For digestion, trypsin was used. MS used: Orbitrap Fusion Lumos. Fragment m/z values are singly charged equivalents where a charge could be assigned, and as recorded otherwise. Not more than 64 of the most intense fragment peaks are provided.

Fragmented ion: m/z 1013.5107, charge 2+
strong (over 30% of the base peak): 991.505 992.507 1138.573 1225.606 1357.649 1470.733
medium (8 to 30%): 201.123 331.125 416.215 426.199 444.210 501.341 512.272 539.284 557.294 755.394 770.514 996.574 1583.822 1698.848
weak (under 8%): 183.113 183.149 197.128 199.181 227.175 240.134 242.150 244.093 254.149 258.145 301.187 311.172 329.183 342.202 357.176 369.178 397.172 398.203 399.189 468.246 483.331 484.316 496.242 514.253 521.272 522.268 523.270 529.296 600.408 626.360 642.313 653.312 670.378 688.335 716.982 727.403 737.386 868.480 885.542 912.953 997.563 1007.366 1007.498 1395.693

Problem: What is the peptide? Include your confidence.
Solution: LSGADILMSFPLQMAFER
Certainty: very high

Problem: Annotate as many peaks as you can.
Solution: 183.113 (b2-H2O) | 201.123 (b2) | 240.134 (b3-H2O) | 244.093 (int. GAD) | 258.145 (b3) | 301.187 (a4) | 311.172 (b4-H2O) | 329.183 (b4) | 331.125 (int. SGAD) | 342.202 (int. DIL) | 357.176 (int. GADI) | 416.215 (a5) | 426.199 (b5-H2O) | 444.210 (b5) | 522.268 (y4) | 529.296 (a6) | 539.284 (b6-H2O) | 557.294 (b6) | 653.312 (y5) | 670.378 (b7) | 991.505 (y8) | 1138.573 (y9) | 1225.606 (y10)

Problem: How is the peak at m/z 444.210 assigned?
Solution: m/z 444.210 is due to b5, that is, the first 5 residues (LSGAD), charge 1+.

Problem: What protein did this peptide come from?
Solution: Glutathione S-transferase 1 (GTT1, P40582), residues 179 to 196.

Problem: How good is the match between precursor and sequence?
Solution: Calculated m/z 1013.5105 implies an error of +0.2 ppm.